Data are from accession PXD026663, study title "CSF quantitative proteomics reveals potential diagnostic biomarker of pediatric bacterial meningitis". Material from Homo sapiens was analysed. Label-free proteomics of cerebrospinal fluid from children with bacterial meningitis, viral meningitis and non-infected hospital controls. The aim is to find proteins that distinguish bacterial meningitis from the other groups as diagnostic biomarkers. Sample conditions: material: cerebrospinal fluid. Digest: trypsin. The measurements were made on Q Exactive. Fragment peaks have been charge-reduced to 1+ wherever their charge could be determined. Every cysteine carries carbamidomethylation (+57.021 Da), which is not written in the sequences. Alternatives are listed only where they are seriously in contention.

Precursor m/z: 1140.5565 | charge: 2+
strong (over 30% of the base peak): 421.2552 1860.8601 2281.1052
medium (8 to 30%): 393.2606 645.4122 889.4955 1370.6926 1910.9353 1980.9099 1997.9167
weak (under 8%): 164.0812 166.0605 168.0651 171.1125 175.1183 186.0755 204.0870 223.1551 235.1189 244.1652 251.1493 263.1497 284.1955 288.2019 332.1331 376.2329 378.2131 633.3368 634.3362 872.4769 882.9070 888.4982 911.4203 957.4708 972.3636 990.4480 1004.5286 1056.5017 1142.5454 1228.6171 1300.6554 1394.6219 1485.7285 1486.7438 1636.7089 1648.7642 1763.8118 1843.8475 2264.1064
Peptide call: AVIHPDYDAASHDQDIMLLR [probable]
Elemental formula: C99H154N28O32S; Monoisotopic mass: 2279.1005 Da; Backbone bonds with an ion: 9 of 19; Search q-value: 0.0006; Source protein: Kallikrein-6 (KLK6, Q92876); Observed mass: 2279.098 Da; Residues the ladder does not order: A1-V2, P5-D6, Y7-D8, A9-D13, Q14-D15, I16-L18
Peak identities:
  171.1125 b2
  175.1183 y1
  284.1955 b3
  288.2019 y2
  393.2606 a4
  421.2552 b4
  633.3368 b6
  645.4122 y5
  888.4982 y7
  911.4203 b8
  990.4480 y17-NH3++